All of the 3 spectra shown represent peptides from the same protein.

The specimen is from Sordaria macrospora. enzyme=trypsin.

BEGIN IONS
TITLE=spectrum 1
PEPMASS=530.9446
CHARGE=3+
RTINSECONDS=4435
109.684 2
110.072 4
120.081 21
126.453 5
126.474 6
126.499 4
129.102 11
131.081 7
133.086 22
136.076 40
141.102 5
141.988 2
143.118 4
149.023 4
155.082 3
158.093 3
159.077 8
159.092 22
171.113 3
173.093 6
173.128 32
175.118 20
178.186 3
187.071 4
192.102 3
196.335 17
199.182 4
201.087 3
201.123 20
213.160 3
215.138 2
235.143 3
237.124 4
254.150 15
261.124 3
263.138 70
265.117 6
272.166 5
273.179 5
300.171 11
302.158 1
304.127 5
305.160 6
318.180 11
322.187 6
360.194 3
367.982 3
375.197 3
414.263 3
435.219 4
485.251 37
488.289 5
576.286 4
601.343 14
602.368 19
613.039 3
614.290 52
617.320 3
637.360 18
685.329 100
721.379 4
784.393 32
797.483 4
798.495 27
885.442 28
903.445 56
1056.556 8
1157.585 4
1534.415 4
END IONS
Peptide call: ASIYTGITVAEYFR [99%]
Peak annotations: imm(F) at 120.081 | a2 at 131.081 | imm(Y) at 136.076 | internal GI-CO at 143.118 | y1-NH3 at 158.093 | b2 at 159.077 | internal GI at 171.113 | internal AE-CO at 173.093 | internal SI-CO at 173.128 | y1 at 175.118 | internal AE at 201.087 | internal SI at 201.123 | internal IT at 215.138 | internal YT-CO at 237.124 | b3-H2O at 254.150 | internal YT at 265.117 | y2-NH3 at 305.160 | y2 at 322.187 | b4 at 435.219 | y3 at 485.251 | y4 at 614.290 | y5 at 685.329 | y6 at 784.393 | y7 at 885.442

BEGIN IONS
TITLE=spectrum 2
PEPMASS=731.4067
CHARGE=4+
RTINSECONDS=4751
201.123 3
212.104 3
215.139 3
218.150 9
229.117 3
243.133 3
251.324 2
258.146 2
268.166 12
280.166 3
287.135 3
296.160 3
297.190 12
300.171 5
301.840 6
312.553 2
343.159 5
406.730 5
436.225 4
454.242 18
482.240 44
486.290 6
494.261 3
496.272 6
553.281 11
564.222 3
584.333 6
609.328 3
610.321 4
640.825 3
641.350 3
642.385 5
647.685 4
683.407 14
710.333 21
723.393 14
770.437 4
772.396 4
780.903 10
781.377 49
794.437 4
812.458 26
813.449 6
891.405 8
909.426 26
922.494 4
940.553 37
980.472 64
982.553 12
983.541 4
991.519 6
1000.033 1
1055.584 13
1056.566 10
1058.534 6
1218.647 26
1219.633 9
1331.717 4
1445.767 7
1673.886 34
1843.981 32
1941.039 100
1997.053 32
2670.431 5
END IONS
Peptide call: TGKPLSVELGPGLLN[Deamidated]NIYDGIQRPLEK [98%]
Peak annotations: internal LS at 201.123 | internal GPG at 212.104 | internal EL-CO at 215.139 | internal VE at 229.117 | internal EL at 243.133 | y2-H2O at 258.146 | internal LGP at 268.166 | internal LN[Deamidated]N at 343.159 | b8(2+) at 406.730 | y4 at 486.290 | internal PGLLN[Deamidated] at 496.272 | b6 at 584.333 | internal PGLLN[Deamidated]N at 610.321 | y5 at 642.385 | y17(3+) at 647.685 | b7 at 683.407 | y12(2+) at 723.393 | y6 at 770.437 | y13-NH3(2+) at 772.396 | y13(2+) at 780.903 | b8-H2O at 794.437 | b8 at 812.458 | y16(2+) at 922.494 | y8 at 940.553 | b10 at 982.553 | y9 at 1055.584 | y10 at 1218.647 | y11 at 1331.717 | y12 at 1445.767 | y14 at 1673.886 | y16 at 1843.981 | y17 at 1941.039

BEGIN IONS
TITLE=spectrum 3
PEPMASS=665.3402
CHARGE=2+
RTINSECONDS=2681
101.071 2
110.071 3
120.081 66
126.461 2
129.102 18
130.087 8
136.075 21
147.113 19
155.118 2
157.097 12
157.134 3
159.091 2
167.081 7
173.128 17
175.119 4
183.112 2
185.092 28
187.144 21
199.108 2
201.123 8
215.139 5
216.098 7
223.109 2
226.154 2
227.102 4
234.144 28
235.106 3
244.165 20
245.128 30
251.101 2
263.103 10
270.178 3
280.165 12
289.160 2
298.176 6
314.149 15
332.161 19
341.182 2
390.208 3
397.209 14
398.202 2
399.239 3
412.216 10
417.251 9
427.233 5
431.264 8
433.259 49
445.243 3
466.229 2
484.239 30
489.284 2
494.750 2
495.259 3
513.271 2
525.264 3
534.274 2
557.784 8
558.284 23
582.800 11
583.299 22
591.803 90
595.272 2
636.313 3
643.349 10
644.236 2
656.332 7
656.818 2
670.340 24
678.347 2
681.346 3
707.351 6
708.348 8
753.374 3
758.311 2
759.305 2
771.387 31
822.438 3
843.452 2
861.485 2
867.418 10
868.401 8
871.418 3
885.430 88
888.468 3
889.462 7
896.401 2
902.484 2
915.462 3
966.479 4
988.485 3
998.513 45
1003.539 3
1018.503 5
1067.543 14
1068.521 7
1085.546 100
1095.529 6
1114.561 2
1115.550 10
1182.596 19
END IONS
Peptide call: FPSINTSVSYSK [99%]
Peak annotations: imm(F) at 120.081 | y1-H2O at 129.102 | y1-NH3 at 130.087 | imm(Y) at 136.075 | y1 at 147.113 | internal PS-CO at 157.097 | internal PS-H2O at 167.081 | internal SI-CO at 173.128 | internal SI-H2O at 183.112 | internal PS at 185.092 | internal SI at 201.123 | internal NT at 216.098 | internal SY-CO at 223.109 | y2 at 234.144 | b2 at 245.128 | internal SY at 251.101 | internal PSI-H2O at 280.165 | internal PSI at 298.176 | b3-H2O at 314.149 | b3 at 332.161 | y3 at 397.209 | internal PSIN at 412.216 | a4 at 417.251 | b4-H2O at 427.233 | b4 at 445.243 | y4-H2O at 466.229 | y4 at 484.239 | y10-H2O(2+) at 534.274 | y11-H2O(2+) at 582.800 | y11(2+) at 591.803 | parent-H2O(2+) at 656.332 | parent-NH3(2+) at 656.818 | y6 at 670.340 | y7-H2O at 753.374 | y7 at 771.387 | y8-H2O at 867.418 | y8-NH3 at 868.401 | y8 at 885.430 | b9-H2O at 915.462 | y9 at 998.513 | y10-H2O at 1067.543 | y10-NH3 at 1068.521 | y10 at 1085.546 | y11 at 1182.596

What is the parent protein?
V-type proton ATPase catalytic subunit A (SMACR_07533, A0A8S8ZUJ3).

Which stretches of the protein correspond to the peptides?
TGKPLSVELGPGLLNNIYDGIQRPLEK (302-328), ASIYTGITVAEYFR (544-557), FPSINTSVSYSK (664-675).

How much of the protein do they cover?
The protein has 830 residues and they cover 53 of them (6%).